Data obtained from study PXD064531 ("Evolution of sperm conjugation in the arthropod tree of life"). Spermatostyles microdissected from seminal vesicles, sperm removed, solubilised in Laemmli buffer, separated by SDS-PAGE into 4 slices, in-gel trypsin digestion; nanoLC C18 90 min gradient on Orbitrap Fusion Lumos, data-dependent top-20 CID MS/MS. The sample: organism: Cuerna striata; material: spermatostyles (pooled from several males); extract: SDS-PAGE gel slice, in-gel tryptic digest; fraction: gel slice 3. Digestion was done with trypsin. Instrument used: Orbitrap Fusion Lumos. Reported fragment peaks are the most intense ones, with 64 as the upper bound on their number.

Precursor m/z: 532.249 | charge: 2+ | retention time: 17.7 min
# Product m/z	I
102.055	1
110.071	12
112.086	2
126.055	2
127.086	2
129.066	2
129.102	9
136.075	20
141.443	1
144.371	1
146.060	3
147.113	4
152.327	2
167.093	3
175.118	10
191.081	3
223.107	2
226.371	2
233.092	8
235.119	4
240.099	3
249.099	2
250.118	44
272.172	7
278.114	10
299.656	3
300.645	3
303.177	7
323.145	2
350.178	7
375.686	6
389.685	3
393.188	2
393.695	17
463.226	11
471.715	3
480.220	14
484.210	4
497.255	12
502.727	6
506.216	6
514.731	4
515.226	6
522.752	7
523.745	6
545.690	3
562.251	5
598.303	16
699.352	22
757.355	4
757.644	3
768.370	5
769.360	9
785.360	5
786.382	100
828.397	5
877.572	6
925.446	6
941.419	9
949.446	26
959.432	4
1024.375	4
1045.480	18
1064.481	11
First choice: NYSTTH[+57.0215]GAR, fair
Annotated peaks:
110.071 imm H
112.086 imm R-NH3
129.066 internal GA
136.075 imm Y
175.118 y1
250.118 a2
278.114 b2
299.656 y5^2
303.177 y3
323.145 internal H[+57.0215]GA
350.178 y6^2
393.695 y7^2
484.210 internal STTH[+57.0215]
497.255 y4
598.303 y5
699.352 y6
768.370 y7-H2O
769.360 y7-NH3
786.382 y7
949.446 y8